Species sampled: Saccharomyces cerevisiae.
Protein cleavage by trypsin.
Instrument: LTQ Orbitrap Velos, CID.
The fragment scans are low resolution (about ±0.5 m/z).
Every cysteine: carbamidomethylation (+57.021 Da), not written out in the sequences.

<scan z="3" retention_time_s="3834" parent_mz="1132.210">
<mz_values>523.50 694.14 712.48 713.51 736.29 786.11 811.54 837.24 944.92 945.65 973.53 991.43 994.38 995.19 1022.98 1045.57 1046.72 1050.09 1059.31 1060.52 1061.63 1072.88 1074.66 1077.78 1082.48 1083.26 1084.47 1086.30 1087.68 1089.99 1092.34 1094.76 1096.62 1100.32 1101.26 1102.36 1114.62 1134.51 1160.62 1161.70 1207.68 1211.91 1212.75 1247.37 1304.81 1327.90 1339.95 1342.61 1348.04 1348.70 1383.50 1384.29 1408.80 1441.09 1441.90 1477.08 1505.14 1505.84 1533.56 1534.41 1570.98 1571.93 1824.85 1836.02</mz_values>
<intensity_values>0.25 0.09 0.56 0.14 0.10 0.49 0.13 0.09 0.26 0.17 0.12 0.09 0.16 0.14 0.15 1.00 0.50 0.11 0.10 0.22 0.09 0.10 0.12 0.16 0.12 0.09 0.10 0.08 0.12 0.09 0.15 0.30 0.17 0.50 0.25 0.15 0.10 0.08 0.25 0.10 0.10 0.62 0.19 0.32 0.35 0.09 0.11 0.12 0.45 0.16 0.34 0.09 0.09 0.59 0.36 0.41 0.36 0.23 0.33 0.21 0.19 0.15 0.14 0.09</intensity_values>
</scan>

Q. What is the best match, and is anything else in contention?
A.
1. TDLGGADASNAYAAEVGNFPSLIDPHVPTYGFK [99%]

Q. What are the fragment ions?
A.
523.50,y9(2+)
694.14,y12(2+)
712.48,y6
713.51,y6 M+1
786.11,y14(2+)
811.54,y7
944.92,y17(2+)
973.53,b11
1045.57,y9
1046.72,y9 M+1
1059.31,y19(2+)
1060.52,y31(3+)
1094.76,y20(2+)
1160.62,y10
1161.70,y10 M+1
1207.68,b13
1211.91,y22(2+)
1247.37,y23(2+)
1342.61,b27(2+)
1348.04,y25(2+)
1383.50,y26(2+)
1441.09,y27(2+) or b29(2+)
1505.14,y29(2+)
1533.56,y30(2+)
1570.98,y14
1571.93,y14 M+1
1824.85,b19

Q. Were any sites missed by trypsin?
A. Missed sites: 0.

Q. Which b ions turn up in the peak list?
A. b11, b13, b19 and b27.